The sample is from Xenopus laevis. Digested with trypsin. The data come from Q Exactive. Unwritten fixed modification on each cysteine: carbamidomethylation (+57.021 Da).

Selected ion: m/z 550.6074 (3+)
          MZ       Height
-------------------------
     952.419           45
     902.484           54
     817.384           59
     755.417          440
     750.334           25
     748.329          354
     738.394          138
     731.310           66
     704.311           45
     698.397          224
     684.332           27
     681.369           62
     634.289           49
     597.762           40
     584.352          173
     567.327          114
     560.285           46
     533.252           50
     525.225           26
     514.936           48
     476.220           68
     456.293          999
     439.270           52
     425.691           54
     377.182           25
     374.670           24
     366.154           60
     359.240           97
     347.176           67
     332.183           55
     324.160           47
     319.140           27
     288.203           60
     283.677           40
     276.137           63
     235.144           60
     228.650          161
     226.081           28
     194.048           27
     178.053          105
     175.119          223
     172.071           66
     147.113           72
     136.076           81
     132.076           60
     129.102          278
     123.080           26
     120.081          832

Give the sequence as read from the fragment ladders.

Since the precursor at m/z 550.6074 has charge 3+, its neutral mass is 1648.800 Da.

From the C-terminus, the y series, with water plus one proton (19.018) as its origin:
y1 175.119: +156.101 = R
y2 288.203: +113.084 = L/I
y3 359.240: +71.037 = A
y4 456.293: +97.053 = P
y5 584.352: +128.059 = Q
y6 698.397: +114.045 = N
y7 755.417: +57.020 = G
y8 902.484: +147.067 = F
Delta mass, final y ion to intact peptide (MH+): 747.32 = a stretch of undetermined residues

Starting from a proton (1.007), the b series reads from the N-terminus:
b2 276.137: +275.130 = a mass that would fit F + Q, or K + M(+15.99)
b3 347.176: +71.039 = A
b4 476.220: +129.044 = E
b6 634.289: +158.069 = a mass that would fit A + S, or G + T
b7 748.329: +114.040 = N
b9 952.419: +204.090 = a mass that would fit F + G

Together the steps give [275.130 Da]AE[158.069 Da]NFGNQPALR, with each open stretch written as its mass. L stands for leucine or isoleucine, which have the same mass.

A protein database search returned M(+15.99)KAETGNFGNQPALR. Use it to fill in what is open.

- M(+15.99)K: calculated 275.130, observed 275.130
- TG: calculated 158.069, observed 158.069
Whole peptide: calculated 1648.799 Da, measured 1648.800.

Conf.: 0.98
Interpreted peaks: 175.119 is y1; 288.203 is y2; 359.240 is y3; 456.293 is y4; 228.650 is y4^2; 584.352 is y5; 698.397 is y6; 755.417 is y7; 902.484 is y8; 276.137 is b2; 347.176 is b3; 476.220 is b4; 634.289 is b6; 748.329 is b7; 374.670 is b7^2; 952.419 is b9; 597.762 is b11^2; 439.270 is y4-NH3; 567.327 is y5-NH3; 681.369 is y6-NH3; 738.394 is y7-NH3; 684.332 is b7-CH4SO; 731.310 is b7-NH3; 366.154 is b7-NH3^2; 525.225 is b10-NH3^2; 172.071 is internal GN; 319.140 is internal GNF; 120.081 is Imm-F